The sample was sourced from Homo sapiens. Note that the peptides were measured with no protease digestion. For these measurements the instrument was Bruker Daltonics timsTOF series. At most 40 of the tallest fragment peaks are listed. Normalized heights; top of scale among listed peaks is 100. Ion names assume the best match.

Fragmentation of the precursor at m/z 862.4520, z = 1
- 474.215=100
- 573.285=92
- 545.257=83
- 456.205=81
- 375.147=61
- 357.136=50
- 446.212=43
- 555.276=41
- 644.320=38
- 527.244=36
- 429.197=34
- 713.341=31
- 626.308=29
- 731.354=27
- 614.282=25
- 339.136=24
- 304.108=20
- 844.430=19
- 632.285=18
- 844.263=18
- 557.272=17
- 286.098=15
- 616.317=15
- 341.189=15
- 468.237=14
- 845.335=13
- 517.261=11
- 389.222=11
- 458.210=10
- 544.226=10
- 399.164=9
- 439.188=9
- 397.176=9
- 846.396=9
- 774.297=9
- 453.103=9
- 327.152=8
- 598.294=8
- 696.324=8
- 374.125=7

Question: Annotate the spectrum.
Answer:
304.108	b3+
357.136	b4-H2O+
375.147	b4+
456.205	b5-H2O+
474.215	b5+
555.276	b6-H2O+
573.285	b6+
616.317	a7+
626.308	b7-H2O+
644.320	b7+
713.341	b8-H2O+
731.354	b8+
844.430	parent-H2O+

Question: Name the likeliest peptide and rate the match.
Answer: SESAVVASL
Confidence in the match: 99%